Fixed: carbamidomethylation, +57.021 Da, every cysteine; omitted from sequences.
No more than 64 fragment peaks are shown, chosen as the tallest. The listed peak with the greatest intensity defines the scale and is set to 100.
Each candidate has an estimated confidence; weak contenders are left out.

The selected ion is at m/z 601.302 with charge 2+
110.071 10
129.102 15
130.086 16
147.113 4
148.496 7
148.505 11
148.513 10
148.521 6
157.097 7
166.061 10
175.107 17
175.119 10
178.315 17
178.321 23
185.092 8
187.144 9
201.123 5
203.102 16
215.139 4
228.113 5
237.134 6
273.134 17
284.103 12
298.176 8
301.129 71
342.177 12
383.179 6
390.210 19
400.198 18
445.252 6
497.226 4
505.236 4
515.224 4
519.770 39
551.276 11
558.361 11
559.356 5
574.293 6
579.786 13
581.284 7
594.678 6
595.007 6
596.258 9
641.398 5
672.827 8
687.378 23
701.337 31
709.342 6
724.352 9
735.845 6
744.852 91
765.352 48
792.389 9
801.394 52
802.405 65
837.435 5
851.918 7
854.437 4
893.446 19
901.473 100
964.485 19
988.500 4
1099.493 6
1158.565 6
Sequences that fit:
* YHVDLEQAAR (confidence 99%)
Modified residues: none | Elemental formula: C52H80N16O17 | Monoisotopic mass: 1200.5887 Da | Explained intensity: 36% | Backbone bonds with an ion: 7 of 9 | Observed mass: 1200.589 Da
Ion assignments: 110.071: immonium H, 175.119: y1+, 273.134: a2+, 301.129: b2+, 400.198: b3+, 445.252: y4+, 505.236: b9-H2O++, 515.224: b4+, 519.770: y9++, 574.293: y5+, 687.378: y6+, 802.405: y7+, 901.473: y8+

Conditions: Protein cleavage by trypsin. The spectra were recorded with HCD fragmentation.